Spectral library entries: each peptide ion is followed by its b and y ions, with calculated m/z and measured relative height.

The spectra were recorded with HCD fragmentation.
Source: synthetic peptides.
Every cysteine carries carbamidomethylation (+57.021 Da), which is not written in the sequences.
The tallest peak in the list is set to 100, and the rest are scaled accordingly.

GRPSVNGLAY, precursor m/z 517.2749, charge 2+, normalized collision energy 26
182.081=80 = y1
214.130=6 = b2
253.118=64 = y2
306.167=1 = b6^2
311.183=1 = b3
334.677=12 = b7^2
366.202=1 = y3
391.219=36 = b8^2
398.215=1 = b4
423.224=1 = y4
426.738=44 = b9^2
497.283=6 = b5
537.267=1 = y5
611.326=7 = b6
668.347=38 = b7
723.367=1 = y7
781.432=100 = b8
852.469=76 = b9

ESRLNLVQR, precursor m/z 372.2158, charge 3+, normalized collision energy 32
175.119=44 = y1
201.627=1 = y3^2
303.178=100 = y2
373.183=5 = b3
402.246=66 = y3
449.783=4 = y7^2
486.267=4 = b4
493.299=17 = y8^2
515.330=13 = y4
600.310=23 = b5
629.373=4 = y5
713.394=6 = b6
742.457=2 = y6

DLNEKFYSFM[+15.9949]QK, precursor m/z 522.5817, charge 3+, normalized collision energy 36
138.089=11 = y2^2
147.113=23 = y1
229.118=38 = b2
275.171=30 = y2
285.141=2 = y4^2
343.161=13 = b3
422.207=61 = y3
472.204=16 = b4
499.235=1 = b8^2
547.771=18 = y8^2
569.275=45 = y4
600.299=6 = b5
656.307=100 = y5
669.313=13 = y10^2
747.367=36 = b6
819.371=60 = y6
910.430=2 = b7
966.439=57 = y7
1094.534=11 = y8

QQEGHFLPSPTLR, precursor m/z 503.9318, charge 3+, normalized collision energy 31
175.119=4 = y1
243.655=11 = y4^2
257.124=1 = b2
287.171=1 = y5^2
288.203=1 = y2
290.627=5 = b5^2
335.698=23 = y6^2
364.162=11 = b6^2
389.251=4 = y3
392.240=2 = y7^2
420.704=2 = b7^2
486.303=39 = y4
562.814=1 = y10^2
573.336=16 = y5
580.247=10 = b5
627.336=3 = y11^2
670.388=100 = y6
691.365=1 = y12^2
727.316=5 = b6
783.472=7 = y7
840.400=2 = b7
930.541=3 = y8

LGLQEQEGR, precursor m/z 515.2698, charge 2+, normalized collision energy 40
171.113=57 = b2
175.119=100 = y1
232.140=39 = y2
245.124=9 = y4^2
361.183=21 = y3
373.675=8 = y6^2
489.242=39 = y4
618.284=62 = y5
746.343=58 = y6
859.427=29 = y7
916.448=66 = y8

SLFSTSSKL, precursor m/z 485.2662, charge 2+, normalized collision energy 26
132.102=4 = y1
201.123=42 = b2
260.197=3 = y2
347.229=3 = y3
348.192=6 = b3
385.208=11 = y7^2
434.261=7 = y4
435.224=1 = b4
441.750=1 = y8^2
535.309=14 = y5
622.341=38 = y6
769.409=100 = y7
838.430=2 = b8
882.493=1 = y8

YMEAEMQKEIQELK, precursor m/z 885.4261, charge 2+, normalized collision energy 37
147.113=64 = y1
260.197=67 = y2
295.111=100 = b2
389.239=21 = y3
424.154=65 = b3
495.191=30 = b4
570.739=3 = b9^2
573.813=10 = y9^2
624.233=20 = b5
630.382=48 = y5
638.334=6 = y10^2
673.853=13 = y11^2
738.374=14 = y12^2
755.274=8 = b6
759.425=53 = y6
803.894=8 = y13^2
883.332=6 = b7
887.520=47 = y7
1015.578=22 = y8
1140.470=21 = b9
1146.619=35 = y9
1253.554=8 = b10
1275.661=20 = y10
1346.698=20 = y11
1475.741=14 = y12

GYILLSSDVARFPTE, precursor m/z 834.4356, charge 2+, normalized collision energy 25
148.060=3 = y1
221.092=11 = b2
249.108=5 = y2
334.176=64 = b3
346.161=49 = y3
447.260=50 = b4
493.229=31 = y4
560.344=22 = b5
588.325=5 = b11^2
647.376=11 = b6
649.330=29 = y5
667.851=5 = y12^2
710.385=2 = b13^2
720.367=26 = y6
724.393=2 = y13^2
734.408=2 = b7
760.909=3 = b14^2
819.436=15 = y7
849.435=3 = b8
934.463=19 = y8
948.504=5 = b9
1019.541=5 = b10
1021.495=35 = y9
1108.527=100 = y10
1175.642=34 = b11
1221.611=42 = y11
1322.710=40 = b12
1334.695=16 = y12

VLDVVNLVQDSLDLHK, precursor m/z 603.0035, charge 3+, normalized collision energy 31
147.113=36 = y1
213.160=83 = b2
284.172=23 = y2
328.187=63 = b3
427.255=24 = b4
640.366=43 = b6
641.344=44 = y11^2
690.878=50 = y12^2
712.399=32 = y6
740.412=24 = y13^2
753.451=27 = b7
797.925=61 = y14^2
827.426=51 = y7
854.467=30 = y15^2
955.484=100 = y8
1054.553=77 = y9
1167.637=27 = y10
1281.680=37 = y11

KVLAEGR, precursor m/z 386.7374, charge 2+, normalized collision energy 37
175.119=100 = y1
361.183=19 = y3
644.373=12 = y6

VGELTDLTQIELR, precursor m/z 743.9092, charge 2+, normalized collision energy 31
157.097=22 = b2
175.119=13 = y1
286.140=58 = b3
288.203=18 = y2
399.224=8 = b4
417.246=16 = y3
500.271=3 = b5
530.330=13 = y4
615.298=4 = b6
658.388=19 = y5
728.383=2 = b7
759.436=52 = y6
872.520=38 = y7
957.489=1 = b9
987.547=62 = y8
1070.573=6 = b10
1088.595=100 = y9
1201.679=27 = y10
1312.699=1 = b12
1330.721=2 = y11
1387.743=12 = y12

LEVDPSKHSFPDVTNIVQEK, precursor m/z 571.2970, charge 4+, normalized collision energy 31
147.113=29 = y1
243.134=100 = b2
276.155=22 = y2
308.687=3 = y5^2
342.202=10 = b3
404.214=29 = y3
451.554=2 = b12^3
457.229=18 = b4
497.254=9 = b9^2
503.282=90 = y4
505.260=4 = y13^3
554.282=10 = b5
556.274=7 = b15^3
571.806=25 = y10^2
616.366=28 = y5
619.314=4 = b11^2
676.828=54 = b12^2
726.362=18 = b13^2
730.409=37 = y6
757.386=3 = y13^2
769.409=3 = b7
831.457=11 = y7
833.907=7 = b15^2
913.476=3 = y16^2
993.500=5 = b9
1140.568=10 = b10

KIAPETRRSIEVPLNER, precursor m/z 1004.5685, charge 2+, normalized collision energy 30
175.119=29 = y1
304.162=3 = y2
628.341=6 = y5
684.889=3 = y11^2
690.902=2 = b12^2
727.410=16 = y6
735.413=21 = y12^2
796.468=5 = b7
848.460=4 = y14^2
852.991=3 = b15^2
883.979=3 = y15^2
917.513=100 = b16^2
940.521=3 = y16^2
952.569=4 = b8
1056.568=7 = y9
1212.670=4 = y10
1281.727=8 = b11
1704.976=4 = b15
1834.018=5 = b16